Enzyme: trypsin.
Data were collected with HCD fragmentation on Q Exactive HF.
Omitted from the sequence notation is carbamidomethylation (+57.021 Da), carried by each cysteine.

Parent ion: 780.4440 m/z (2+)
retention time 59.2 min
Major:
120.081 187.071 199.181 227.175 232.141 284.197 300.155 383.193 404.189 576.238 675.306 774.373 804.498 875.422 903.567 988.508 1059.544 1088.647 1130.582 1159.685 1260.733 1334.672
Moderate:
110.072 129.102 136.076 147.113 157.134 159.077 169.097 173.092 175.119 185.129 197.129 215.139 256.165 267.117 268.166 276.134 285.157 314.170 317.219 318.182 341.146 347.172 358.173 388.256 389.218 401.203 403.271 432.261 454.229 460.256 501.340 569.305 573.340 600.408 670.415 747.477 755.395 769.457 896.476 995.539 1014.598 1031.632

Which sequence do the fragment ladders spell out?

The precursor appears at m/z 780.4440 with charge 2+; its neutral mass is 1558.873 Da.

From a start of water plus a proton (19.018), the y ions read from the C-terminal end:
y1 147.113: +128.095 = K
y3 317.219: +170.106 = possibly A + V, or G + L/I
y4 388.256: +71.037 = A
y5 501.340: +113.084 = L/I
y6 600.408: +99.068 = V
y7 747.477: +147.069 = F
y8 804.498: +57.021 = G
y9 903.567: +99.069 = V
y10 1031.632: +128.065 = Q
y11 1088.647: +57.015 = G
y12 1159.685: +71.038 = A
y13 1260.733: +101.048 = T
From the last y ion to the whole peptide (MH+): 299.15 = possibly L/I + W

Reading from the N-terminal end, the b series starts at a proton (1.007):
b ion 187.071: +186.064 = possibly W, or A + D, or E + G
b ion 300.155: +113.084 = L/I
b ion 401.203: +101.048 = T
b ion 1059.544: +658.341 = an unassigned stretch

Partial sequence: (186.064 Da)LTAGQVGFVLA(170.106 Da)K. L stands for leucine or isoleucine, which have the same mass.

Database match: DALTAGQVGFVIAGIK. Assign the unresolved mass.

186.064 = DA (calculated 186.064)
170.106 = GI (calculated 170.106)
Whole peptide: calculated 1558.872 Da, measured 1558.873.

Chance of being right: 0.99
Labelled peaks: 1088.647 is y11, 804.498 is y8, 1059.544 is b11, 1159.685 is y12, 187.071 is b2, 120.081 is imm. F, 383.193 is b4-H2O, 903.567 is y9, 300.155 is b3, 1260.733 is y13, 401.203 is b4, 388.256 is y4, 157.134 is int AL-CO, 501.340 is y5, 454.229 is b5-H2O, 185.129 is int AL, 147.113 is y1, 215.139 is int LT, 317.219 is y3, 159.077 is a2, 197.129 is int LT-H2O, 173.092 is int TA, 600.408 is y6, 129.102 is y1-H2O, 1031.632 is y10, 358.173 is int TAGQ, 747.477 is y7, 1014.598 is y10-NH3, 285.157 is int GQV
Probable second peptide in the scan: ILGFAALTVVGDGDGR (2+, m/z 780.92): 175.119 is y1, 227.175 is b2, 232.141 is y2, 284.197 is b3, 404.189 is y4, 573.340 is b6, 576.238 is y6, 675.306 is y7, 774.373 is y8, 875.422 is y9, 988.508 is y10, 1130.582 is y12, 1334.672 is y14